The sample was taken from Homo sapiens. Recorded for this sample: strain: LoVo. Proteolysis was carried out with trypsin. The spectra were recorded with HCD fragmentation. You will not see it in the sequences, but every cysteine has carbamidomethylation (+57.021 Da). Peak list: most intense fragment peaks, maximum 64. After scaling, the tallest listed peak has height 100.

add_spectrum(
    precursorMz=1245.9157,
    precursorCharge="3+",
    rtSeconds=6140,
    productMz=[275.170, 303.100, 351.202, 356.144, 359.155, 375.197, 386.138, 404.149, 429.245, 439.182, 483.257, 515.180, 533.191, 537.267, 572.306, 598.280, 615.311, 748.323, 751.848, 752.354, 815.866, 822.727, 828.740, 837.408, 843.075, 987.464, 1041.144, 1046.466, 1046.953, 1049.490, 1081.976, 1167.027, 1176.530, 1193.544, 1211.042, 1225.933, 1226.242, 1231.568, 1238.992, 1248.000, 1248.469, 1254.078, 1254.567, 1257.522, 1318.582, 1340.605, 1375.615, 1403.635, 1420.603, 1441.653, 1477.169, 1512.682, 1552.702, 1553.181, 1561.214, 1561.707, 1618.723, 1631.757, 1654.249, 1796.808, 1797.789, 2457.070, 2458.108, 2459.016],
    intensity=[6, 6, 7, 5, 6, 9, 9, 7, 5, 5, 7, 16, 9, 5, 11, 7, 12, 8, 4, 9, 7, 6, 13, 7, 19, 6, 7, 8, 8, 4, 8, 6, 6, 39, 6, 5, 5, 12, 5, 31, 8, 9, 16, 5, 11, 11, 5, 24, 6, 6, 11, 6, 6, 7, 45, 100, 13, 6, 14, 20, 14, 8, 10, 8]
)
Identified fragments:
| m/z | ion |
|---|---|
| 375.197 | y3 +EAR |
| 748.323 | y7 |
| 439.182 | y8^2 +E |
| 815.866 | y14^2 |
| 1046.466 | y19^2 |
| 1081.976 | y20^2 +A |
| 1167.027 | y22^2 +GI |
| 1318.582 | y25^2 +ESS |
| 1403.635 | y27^2 +GL |
| 1477.169 | y28^2 +F |
| 1512.682 | y29^2 +A |
| 1561.214 | y30^2 +P |
| 1618.723 | y31^2 +D |
| 1654.249 | y32^2 +A |
| 429.245 | b4 |
| 615.311 | b6 +AD |
| 1552.702 | y30-NH3^2 |
| 483.257 | b5-NH3 |
| 598.280 | b6-NH3 |
| 356.144 | int. EPE |
| 1561.707 | y30^2 isotope |
First choice: (+43.01)-VTGKADPAFGLESSGIAGTTSDEPERIEESGNDEAR
Reliability: fairly confident
Chemical formula: C153H243N45O64; Calculated monoisotopic mass: 3734.7143 Da; Mass error: +2.9 ppm; Matched intensity: 44%; Bond coverage: 14 of 35; Species: Homo sapiens